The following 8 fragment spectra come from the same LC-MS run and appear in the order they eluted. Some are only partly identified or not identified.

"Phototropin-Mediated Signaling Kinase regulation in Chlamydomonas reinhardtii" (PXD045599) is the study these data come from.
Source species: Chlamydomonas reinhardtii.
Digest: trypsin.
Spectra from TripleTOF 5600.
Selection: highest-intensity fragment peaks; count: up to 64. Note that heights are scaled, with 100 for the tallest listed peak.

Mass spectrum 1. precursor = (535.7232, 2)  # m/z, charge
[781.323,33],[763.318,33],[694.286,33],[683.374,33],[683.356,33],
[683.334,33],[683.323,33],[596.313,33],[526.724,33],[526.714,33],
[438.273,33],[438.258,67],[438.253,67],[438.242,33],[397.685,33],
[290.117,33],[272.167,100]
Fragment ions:
272.17: y2 +PR
694.29: y6
781.32: y7 +S
290.12: b3 +AAM[Oxidation]
438.24: y4-H3PO4
596.31: y6-H3PO4
683.36: y7-H3PO4
763.32: y7-H2O
526.71: precursor-H2O++
ID: AAM[Oxidation]SGTPS[Phospho]PR
Assignment confidence: 0.85
Neutral mass: 1069.432 Da
Order not shown by the fragments: A1-M3, G5-S8, P9-R10

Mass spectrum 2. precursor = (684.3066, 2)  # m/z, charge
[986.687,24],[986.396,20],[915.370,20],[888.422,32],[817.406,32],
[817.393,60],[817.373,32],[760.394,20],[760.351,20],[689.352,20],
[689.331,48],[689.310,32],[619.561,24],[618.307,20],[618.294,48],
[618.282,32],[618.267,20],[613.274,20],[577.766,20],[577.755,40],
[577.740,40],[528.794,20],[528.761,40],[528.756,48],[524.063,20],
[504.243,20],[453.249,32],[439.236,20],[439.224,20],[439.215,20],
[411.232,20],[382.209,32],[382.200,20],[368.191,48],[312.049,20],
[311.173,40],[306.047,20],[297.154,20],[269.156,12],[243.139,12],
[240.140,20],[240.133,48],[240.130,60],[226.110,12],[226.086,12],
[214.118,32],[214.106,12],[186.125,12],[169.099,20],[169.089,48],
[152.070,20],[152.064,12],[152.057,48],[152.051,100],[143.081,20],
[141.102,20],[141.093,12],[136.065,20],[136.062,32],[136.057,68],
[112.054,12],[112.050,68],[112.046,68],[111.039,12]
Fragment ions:
915.37: y11
986.40: y12 +A
577.74: y14++ +PA
613.27: y15++ +A
143.08: b2 +AA
214.12: b3 +A
311.17: b4 +P
382.21: b5 +A
453.25: b6 +A
504.24: y6-H3PO4
618.28: y8-H3PO4
689.33: y9-H3PO4
760.35: y10-H3PO4
817.37: y11-H3PO4
888.42: y12-H3PO4
528.76: y14-H3PO4++
186.13: a3
240.13: internal AAP
297.15: internal PAAG
368.19: internal PAAGA
ID: AAAPAAGAAGGSGSS[Phospho]GK
Assignment confidence: 0.45
Other contenders: AAAPAAGAAGGS[Phospho]GSSGK, 0.25; AAAPAAGAAGGSGS[Phospho]SGK, 0.25
These differ only in where the modification sits.
Neutral mass: 1366.599 Da

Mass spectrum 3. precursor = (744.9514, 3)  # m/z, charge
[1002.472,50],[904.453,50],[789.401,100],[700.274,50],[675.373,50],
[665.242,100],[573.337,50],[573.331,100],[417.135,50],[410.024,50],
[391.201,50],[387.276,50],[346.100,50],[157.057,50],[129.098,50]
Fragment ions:
387.28: y3 +VLR
573.34: y5 +GE
789.40: y7 +DT
904.45: y8 +D
ID: GSNGS[Phospho]DAEDDGEDDDTGEVLR
Assignment confidence: 0.30
Other contenders: GS[Phospho]NGSDAEDDGEDDDTGEVLR, 0.30
These differ only in where the modification sits.
Neutral mass: 2231.832 Da

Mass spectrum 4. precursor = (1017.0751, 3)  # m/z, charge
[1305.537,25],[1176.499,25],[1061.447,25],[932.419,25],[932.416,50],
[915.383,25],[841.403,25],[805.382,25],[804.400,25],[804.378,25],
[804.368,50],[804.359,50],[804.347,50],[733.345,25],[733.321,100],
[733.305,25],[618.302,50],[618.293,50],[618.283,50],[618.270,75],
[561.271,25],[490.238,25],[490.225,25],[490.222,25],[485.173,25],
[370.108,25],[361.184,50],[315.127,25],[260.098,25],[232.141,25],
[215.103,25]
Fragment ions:
232.14: y2 +GR
361.18: y3 +E
490.23: y4 +E
561.27: y5 +A
618.28: y6 +G
733.31: y7 +D
804.35: y8 +A
932.42: y9 +Q
1061.45: y10 +E
1305.54: y12 +ED
841.40: b8
915.38: y9-NH3
315.13: internal GQE
ID: LGLGQEQDAES[Phospho]DYEEEDEQADGAEEGR
Assignment confidence: 0.65
Other contenders: LGLGQEQDAESDY[Phospho]EEEDEQADGAEEGR, 0.25
These differ only in where the modification sits.
Neutral mass: 3048.203 Da

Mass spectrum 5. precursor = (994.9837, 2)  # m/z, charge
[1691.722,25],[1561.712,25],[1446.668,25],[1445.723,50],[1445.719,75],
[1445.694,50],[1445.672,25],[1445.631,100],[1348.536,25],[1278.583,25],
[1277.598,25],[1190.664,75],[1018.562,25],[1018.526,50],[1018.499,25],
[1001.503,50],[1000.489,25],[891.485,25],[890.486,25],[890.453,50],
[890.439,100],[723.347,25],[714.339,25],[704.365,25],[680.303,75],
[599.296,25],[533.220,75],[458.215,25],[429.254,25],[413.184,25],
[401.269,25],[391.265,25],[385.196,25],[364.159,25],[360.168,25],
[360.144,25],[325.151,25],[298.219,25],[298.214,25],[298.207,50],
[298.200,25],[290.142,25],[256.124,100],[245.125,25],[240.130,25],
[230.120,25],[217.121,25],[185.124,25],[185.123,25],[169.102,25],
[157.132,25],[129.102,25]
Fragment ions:
680.30: y5
890.44: y7 +PL
1018.50: y8 +Q
1445.67: y13
723.35: y13++
1691.72: y15 +MD
298.21: b3 +LAI
429.25: b4 +M
1000.49: y8-H2O
714.34: y13-H2O++
157.13: a2
ID: LAIMDPASGDQPLFNEDR
Assignment confidence: 0.90
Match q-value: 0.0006
Neutral mass: 1987.953 Da
Order not shown by the fragments: L1-I3, P6-D10, P12-L13, F14-R18

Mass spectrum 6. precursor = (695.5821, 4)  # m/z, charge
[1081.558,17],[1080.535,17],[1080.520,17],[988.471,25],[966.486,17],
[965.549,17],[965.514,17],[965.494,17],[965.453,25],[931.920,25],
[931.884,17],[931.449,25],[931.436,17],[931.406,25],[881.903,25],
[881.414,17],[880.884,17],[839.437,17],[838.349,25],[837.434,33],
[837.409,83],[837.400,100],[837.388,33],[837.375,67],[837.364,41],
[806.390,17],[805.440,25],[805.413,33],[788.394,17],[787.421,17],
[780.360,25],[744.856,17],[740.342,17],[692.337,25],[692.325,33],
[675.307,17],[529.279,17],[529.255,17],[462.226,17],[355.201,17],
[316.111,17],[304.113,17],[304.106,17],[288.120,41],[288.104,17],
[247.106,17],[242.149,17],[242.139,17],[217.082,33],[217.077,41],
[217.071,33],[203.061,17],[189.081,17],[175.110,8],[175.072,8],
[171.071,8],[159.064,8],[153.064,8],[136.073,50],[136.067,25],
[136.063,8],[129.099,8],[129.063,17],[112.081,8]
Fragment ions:
462.23: y4
740.34: y6 +FM
837.39: y7 +P
965.49: y8 +K
1080.52: y9 +D
837.36: y14++
880.88: y15++ +S
931.41: y16++ +T
217.08: b2 +TD
288.12: b3 +A
529.26: b6 +LGA
692.33: b7 +Y
805.41: b8 +L
242.15: internal ALG
304.11: internal TSD
136.07: Imm-Y
ID: TDALGAYLLTSDADEYDKPFMTGER
Assignment confidence: 0.99
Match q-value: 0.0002
Neutral mass: 2778.299 Da
Order not shown by the fragments: T1-D2, L4-A6, D12-Y16, F20-M21, T22-R25

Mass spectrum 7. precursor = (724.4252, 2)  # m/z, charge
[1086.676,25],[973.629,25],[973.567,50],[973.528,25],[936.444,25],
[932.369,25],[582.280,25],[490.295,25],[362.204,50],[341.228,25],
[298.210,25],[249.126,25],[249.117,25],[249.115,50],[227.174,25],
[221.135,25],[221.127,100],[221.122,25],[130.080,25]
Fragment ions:
490.30: y4
973.57: y9
249.13: b2 +TF
362.20: b3 +L
221.13: a2
227.17: internal LL
298.21: internal LLA
ID: TFLLADVVVTELK
Assignment confidence: 0.90
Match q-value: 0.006
Neutral mass: 1446.836 Da
Order not shown by the fragments: T1-F2, A5-V9, T10-K13

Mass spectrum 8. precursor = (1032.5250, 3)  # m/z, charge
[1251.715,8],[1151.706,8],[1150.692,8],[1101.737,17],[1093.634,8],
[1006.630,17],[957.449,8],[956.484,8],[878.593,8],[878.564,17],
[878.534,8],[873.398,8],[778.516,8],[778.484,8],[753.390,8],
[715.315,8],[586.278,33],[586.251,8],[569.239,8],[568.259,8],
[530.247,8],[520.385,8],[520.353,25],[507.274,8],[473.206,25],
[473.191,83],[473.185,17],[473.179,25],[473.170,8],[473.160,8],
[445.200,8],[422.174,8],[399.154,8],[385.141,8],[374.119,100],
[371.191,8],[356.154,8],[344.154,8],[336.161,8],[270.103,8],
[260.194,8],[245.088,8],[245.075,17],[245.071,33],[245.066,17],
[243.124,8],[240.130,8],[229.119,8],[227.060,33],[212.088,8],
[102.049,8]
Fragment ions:
260.19: y2 +LK
520.35: y4 +FL
878.53: y8
1093.63: y10 +SQ
1251.72: y12 +TG
245.08: b2 +[Acetyl]-SD
374.12: b3 +E
473.19: b4 +V
586.28: b5 +L
715.32: b6 +E
568.26: b5-H2O
371.19: internal LEQ
473.19: internal ELDD
ID: [Acetyl]-SDEVLEQISEAELDDETGSQTGTVFLLK
Assignment confidence: 0.90
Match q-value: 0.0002
Neutral mass: 3094.553 Da
Order not shown by the fragments: S1-D2, Q7-E16, T17-G18, S19-Q20, T21-V24, F25-L26, L27-K28